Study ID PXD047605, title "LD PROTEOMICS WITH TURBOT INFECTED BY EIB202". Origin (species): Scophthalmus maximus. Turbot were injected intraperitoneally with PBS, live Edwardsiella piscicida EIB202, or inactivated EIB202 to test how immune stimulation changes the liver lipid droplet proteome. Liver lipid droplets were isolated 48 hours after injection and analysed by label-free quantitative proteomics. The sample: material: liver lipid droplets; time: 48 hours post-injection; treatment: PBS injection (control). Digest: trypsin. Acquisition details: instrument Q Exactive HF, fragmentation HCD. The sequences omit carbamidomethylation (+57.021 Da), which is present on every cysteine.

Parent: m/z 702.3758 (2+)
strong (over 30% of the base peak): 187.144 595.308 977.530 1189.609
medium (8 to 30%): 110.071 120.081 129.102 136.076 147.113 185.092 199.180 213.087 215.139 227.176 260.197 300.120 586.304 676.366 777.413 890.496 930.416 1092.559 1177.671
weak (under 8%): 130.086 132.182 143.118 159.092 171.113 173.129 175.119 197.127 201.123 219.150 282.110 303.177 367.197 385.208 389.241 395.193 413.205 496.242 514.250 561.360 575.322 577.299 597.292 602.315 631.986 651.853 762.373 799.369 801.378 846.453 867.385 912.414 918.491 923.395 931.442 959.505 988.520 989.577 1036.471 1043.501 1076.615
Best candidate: TLPDSLTTWEIK, probability 99%
Chemical formula: C64H102N14O21
Error: +1.9 ppm
Explained intensity: 72%
Cleavages seen: 11 of 11
Assigned peaks:
147.113: y1
260.197: y2
389.241: y3
575.322: y4
676.366: y5
777.413: y6
890.496: y7
977.530: y8
1092.559: y9
1189.609: y10
595.308: y10(2+)
651.853: y11(2+)
215.139: b2
514.250: b5
129.102: y1-H2O
130.086: y1-NH3
586.304: y10-H2O(2+)
197.127: b2-H2O
496.242: b5-H2O
187.144: a2
173.129: SL-CO internal
185.092: PD-CO internal
201.123: SL internal
213.087: PD internal
282.110: PDS-H2O internal
300.120: PDS internal
413.205: LPDS internal
159.092: imm W